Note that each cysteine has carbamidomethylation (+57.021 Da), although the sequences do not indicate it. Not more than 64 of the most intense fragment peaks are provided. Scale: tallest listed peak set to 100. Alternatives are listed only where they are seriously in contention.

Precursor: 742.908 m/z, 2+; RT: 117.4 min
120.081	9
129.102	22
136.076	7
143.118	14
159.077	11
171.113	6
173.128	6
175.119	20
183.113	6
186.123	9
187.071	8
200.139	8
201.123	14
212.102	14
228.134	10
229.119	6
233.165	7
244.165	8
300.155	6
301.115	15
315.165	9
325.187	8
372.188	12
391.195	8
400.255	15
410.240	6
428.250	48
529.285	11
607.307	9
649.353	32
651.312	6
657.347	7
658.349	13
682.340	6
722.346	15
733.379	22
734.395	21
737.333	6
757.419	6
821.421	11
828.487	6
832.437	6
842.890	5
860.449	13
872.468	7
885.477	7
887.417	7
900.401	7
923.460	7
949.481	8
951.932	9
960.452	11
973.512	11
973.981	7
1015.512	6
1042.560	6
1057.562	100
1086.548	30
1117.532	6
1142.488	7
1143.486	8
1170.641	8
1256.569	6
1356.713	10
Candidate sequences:
1. KGELPQVSEALASR, 0.99
Formula: C63H109N19O22; Explained intensity: 38%; Bonds covered: 6 of 13; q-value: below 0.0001; Residues whose order the peaks leave open: P5-V7, S8-S13
Marked peaks:
mz,ion
175.119,y(1)
186.123,b(2)
300.155,int. GEL
315.165,b(3)
325.187,int. PQV
400.255,a(4)
410.240,b(4)-H2O
428.250,b(4)
529.285,y(10)(2+)
733.379,y(7)
734.395,p-NH3(2+)
1057.562,y(10)
1170.641,y(11)
1356.713,y(13)

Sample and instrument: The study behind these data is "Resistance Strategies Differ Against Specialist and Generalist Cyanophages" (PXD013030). The protease used was trypsin. The fragmentation method was HCD, and the measurements were made on Q Exactive.